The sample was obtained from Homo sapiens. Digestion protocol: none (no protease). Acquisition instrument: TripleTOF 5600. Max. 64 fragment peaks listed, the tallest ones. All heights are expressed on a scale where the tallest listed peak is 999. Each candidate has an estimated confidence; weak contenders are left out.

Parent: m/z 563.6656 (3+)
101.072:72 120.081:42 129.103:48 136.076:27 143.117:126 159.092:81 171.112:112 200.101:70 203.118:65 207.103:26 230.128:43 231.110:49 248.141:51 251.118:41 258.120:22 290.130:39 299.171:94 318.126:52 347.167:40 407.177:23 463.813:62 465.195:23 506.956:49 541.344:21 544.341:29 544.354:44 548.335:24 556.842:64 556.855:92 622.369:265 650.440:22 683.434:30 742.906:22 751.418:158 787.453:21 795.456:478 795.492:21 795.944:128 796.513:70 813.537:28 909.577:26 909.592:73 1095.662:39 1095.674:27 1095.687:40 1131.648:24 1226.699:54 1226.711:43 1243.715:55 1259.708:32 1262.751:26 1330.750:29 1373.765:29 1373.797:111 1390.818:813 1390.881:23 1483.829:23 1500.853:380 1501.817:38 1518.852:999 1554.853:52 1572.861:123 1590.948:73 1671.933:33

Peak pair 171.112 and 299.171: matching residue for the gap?
The separation is 128.059, consistent with glutamine (Q) at residue mass 128.059.

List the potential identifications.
{"VAQFMWIIRKRIQ": 0.99}

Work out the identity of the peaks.
- 544.354: y4
- 813.537: y6
- 463.813: y7++
- 556.855: y8++
- 622.369: y9++
- 1390.818: y10
- 1518.852: y11
- 506.956: y11+++
- 795.456: y12++
- 171.112: b2
- 299.171: b3
- 683.434: y5-NH3
- 796.513: y6-NH3
- 909.592: y7-NH3
- 1095.674: y8-NH3
- 548.335: y8-NH3++
- 1226.711: y9-NH3
- 1373.797: y10-NH3
- 1501.817: y11-NH3
- 751.418: y11-NH3++
- 1572.861: y12-NH3
- 143.117: a2
- 200.101: int(AQ)
- 290.130: int(MW-CO)
- 318.126: int(MW)
- 347.167: int(AQF)
- 465.195: int(FMW)
- 101.072: Q immonium
- 120.081: F immonium
- 159.092: W immonium